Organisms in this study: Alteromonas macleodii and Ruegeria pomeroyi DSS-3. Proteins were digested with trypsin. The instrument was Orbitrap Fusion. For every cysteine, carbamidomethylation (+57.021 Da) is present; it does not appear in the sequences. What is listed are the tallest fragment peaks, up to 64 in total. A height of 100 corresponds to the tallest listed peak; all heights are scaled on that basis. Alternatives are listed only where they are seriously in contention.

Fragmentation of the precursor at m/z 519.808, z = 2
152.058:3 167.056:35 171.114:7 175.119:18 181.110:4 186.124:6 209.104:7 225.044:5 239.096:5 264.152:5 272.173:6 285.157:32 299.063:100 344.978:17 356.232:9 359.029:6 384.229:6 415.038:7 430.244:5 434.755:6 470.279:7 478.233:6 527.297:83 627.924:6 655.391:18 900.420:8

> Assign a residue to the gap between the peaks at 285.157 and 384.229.
The spacing of 99.072 matches valine (V), whose residue mass is 99.068.

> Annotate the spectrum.
175.119: y1 +R, 430.244: y4 +PAS, 527.297: y5 +P, 264.152: y5++, 655.391: y6 +K, 434.755: y8++ +NV, 470.279: y9++ +A, 171.114: b2 +VA, 285.157: b3 +N, 384.229: b4 +V, 356.232: a4

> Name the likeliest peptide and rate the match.
VANVKPPASR
Est. probability: 99%
Next best: n/a